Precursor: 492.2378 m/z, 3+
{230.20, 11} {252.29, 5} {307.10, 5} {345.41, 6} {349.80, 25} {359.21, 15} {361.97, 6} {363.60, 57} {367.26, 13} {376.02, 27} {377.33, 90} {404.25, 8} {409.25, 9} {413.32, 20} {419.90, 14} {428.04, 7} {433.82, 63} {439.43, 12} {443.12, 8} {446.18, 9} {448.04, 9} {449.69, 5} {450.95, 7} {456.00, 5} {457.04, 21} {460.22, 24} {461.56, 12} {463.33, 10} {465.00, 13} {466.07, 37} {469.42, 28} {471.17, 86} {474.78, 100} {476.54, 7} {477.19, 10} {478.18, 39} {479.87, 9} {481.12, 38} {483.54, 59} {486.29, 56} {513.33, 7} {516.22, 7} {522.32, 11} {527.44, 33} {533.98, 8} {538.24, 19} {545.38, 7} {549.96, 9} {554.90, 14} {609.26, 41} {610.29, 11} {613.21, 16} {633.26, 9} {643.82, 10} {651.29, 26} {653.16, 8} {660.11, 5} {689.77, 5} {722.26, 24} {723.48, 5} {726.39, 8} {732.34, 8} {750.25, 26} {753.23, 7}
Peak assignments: 409.25 is y3 +M[+15.9949]SR; 538.24 is y4 +E; 609.26 is y5 +A; 722.26 is y6 +L; 361.97 is y6 2+; 474.78 is y8 2+ +PE; 554.90 is y9 2+ +C[+57.0215]; 367.26 is b1 +[+229.1629]-H; 527.44 is b2 +C[+57.0215]; 753.23 is b4 +PE; 377.33 is b4 2+; 433.82 is b5 2+ +L; 469.42 is b6 2+ +A; 533.98 is b7 2+ +E; 486.29 is precursor-H2O 3+; 610.29 is y5 iso1
Call: [+229.1629]-HC[+57.0215]PELAEM[+15.9949]SR
Confidence: very high
Modifications: a TMT 6/10/11-plex tag on the N-terminus, carbamidomethylation on C2 and oxidation on M8 | Theoretical neutral mass: 1473.6907 Da | Mass error: +0.6 ppm | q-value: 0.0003 | Protein match: Hepatocyte nuclear factor 4-alpha (HNF4A, P41235) | Residues: 254-263 | Species: Homo sapiens

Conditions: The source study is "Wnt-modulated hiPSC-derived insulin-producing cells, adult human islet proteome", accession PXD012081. Organism: Homo sapiens. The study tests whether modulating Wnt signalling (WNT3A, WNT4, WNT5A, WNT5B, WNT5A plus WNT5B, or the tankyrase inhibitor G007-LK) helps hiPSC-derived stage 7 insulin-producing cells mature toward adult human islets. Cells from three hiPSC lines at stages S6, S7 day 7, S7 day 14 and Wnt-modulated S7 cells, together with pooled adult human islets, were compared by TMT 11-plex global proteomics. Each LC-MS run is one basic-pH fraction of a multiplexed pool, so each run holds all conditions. Sample conditions: run type: fraction series; material: hiPSC-derived pancreatic endocrine cells and adult pancreatic islets (mixed in TMT pool); extract: basic pH reversed-phase peptide fraction. Enzyme used for proteolysis: trypsin. Fragmentation by CID; spectra measured on Orbitrap Fusion. Fragment masses are of low resolution, good to about 0.5 m/z.